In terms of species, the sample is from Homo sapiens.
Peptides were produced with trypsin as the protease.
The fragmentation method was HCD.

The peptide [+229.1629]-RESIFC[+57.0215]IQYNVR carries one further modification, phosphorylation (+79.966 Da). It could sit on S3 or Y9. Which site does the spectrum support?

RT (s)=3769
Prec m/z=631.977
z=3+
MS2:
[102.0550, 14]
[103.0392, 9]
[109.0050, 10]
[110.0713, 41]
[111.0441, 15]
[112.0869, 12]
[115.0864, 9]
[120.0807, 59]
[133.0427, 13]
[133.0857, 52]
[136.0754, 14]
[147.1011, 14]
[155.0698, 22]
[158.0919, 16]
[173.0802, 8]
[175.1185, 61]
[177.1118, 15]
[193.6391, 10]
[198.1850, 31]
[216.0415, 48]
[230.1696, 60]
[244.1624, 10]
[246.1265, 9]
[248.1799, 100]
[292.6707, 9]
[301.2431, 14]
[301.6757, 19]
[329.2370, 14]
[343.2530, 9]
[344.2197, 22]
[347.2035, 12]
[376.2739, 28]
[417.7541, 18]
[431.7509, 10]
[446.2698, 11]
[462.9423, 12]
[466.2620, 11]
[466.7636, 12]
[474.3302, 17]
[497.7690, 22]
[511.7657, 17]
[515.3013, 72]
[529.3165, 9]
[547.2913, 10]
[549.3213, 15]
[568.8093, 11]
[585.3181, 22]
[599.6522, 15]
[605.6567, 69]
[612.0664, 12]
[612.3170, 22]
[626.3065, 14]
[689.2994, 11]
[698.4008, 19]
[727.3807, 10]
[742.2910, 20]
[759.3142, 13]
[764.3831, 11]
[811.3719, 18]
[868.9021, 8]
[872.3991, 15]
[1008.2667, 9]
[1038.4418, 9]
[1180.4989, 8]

The residue carrying it is Y9: [+229.1629]-RESIFC[+57.0215]IQY[+79.9663]NVR. Agreement with b3++ at 301.6757, b6++ at 511.7657 and y6+ at 872.3991 is found for Y9 but not for S3.

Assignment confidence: 99%
Assigned peaks: y1+ at 175.12 | y5+ at 759.31 | y6+ at 872.40 | b1++ at 193.64 | b3++ at 301.68 | b5++ at 431.75 | b6++ at 511.77 | y1-NH3+ at 158.09 | y5-NH3+ at 742.29 | b3-NH3+ at 585.32 | b3-H2O++ at 292.67 | b4-NH3+ at 698.40 | parent-NH3+++ at 626.31 | imm. E at 102.06 | imm. R-NH3 at 112.09 | imm. F at 120.08 | imm. C(cam) at 133.04 | imm. Y at 136.08 | imm. Y(ph) at 216.04 | whole tag at 230.17